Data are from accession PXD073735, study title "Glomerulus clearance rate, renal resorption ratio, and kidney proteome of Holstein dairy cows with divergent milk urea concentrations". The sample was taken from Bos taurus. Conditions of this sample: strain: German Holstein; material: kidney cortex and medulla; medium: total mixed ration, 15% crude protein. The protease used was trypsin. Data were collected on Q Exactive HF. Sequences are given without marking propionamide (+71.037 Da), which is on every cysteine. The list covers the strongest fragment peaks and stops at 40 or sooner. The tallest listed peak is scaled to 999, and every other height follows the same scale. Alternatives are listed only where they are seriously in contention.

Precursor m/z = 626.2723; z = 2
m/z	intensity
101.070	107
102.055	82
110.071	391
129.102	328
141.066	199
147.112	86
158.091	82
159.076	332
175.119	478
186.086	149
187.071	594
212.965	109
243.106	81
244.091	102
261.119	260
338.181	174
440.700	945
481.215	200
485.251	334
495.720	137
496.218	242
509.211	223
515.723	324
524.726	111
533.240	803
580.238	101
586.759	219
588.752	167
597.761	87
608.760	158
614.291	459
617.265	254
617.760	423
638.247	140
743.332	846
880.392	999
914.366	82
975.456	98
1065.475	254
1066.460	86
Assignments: 880.39 y6; 440.70 y6^2; 743.33 y5; 533.24 y8^2; 187.07 b2; 175.12 y1; 614.29 y4; 617.76 p-NH3^2; 110.07 imm. H; 485.25 y3; 159.08 a2; 617.27 p-H2O^2; 1065.48 y8; 496.22 y7-NH3^2; 509.21 b5; 481.22 a5; 338.18 y2; 588.75 y9-H2O^2; 186.09 internal GQ; 638.25 b6; 495.72 y7-H2O^2; 524.73 y8-NH3^2; 101.07 imm. Q; 244.09 b3; 597.76 y9^2; 102.06 imm. E; 158.09 y1-NH3; 914.37 b8
Best hit: GEGQHEEFYR
Match confidence: 99%
Next best: n/a
Formula: C54H74N16O19 | Theoretical neutral mass: 1250.5316 Da | Bonds covered: 9 of 9 | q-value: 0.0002 | From protein: Heat shock protein 75 kDa, mitochondrial (TRAP1, Q2TBI4) | Position in protein: 306-315 | Organism: Bos taurus